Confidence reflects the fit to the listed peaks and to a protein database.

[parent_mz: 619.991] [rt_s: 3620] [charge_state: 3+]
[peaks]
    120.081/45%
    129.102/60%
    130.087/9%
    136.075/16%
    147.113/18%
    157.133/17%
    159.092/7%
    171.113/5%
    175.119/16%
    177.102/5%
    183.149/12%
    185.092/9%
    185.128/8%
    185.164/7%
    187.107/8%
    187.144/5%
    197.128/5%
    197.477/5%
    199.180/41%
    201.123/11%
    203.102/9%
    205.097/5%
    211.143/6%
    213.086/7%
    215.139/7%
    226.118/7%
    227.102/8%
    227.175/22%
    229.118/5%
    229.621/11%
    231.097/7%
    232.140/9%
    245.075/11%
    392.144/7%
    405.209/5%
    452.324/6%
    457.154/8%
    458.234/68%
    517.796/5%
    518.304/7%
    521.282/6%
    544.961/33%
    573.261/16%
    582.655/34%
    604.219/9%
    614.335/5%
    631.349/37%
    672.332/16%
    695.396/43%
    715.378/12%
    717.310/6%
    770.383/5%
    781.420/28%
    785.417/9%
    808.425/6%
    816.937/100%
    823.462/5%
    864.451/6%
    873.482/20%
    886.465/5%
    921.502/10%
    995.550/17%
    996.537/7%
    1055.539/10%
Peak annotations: y1 +R = 175.119; y2 +G = 232.140; y4 +PE = 458.234; y4²⁺ = 229.621; y5 +D = 573.261; y6 +V = 672.332; y7 +I = 785.417; y9 +PI = 995.550; b2 +ET = 231.097; b2-H2O = 213.086; b4-H2O = 457.154; b5-H2O = 604.219; b6-H2O = 717.310; b9-H2O = 1055.539; a2 = 203.102; int DEF = 392.144; int LKPI = 452.324; immonium F = 120.081
Best candidate: ETDEFLKPIIVDPEGR
Assignment confidence: 99%
Calculated mass: 1856.9520 Da | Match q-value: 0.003 | Source protein: 2,3-bisphosphoglycerate-independent phosphoglycerate mutase (gpmI1, A0A2B4RLF3) | Location: 238-253 | Order taken from the database: E1-T2, D3-K7, P8-I9, P13-E14

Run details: Protein cleavage by trypsin. Peptide fragmentation: HCD.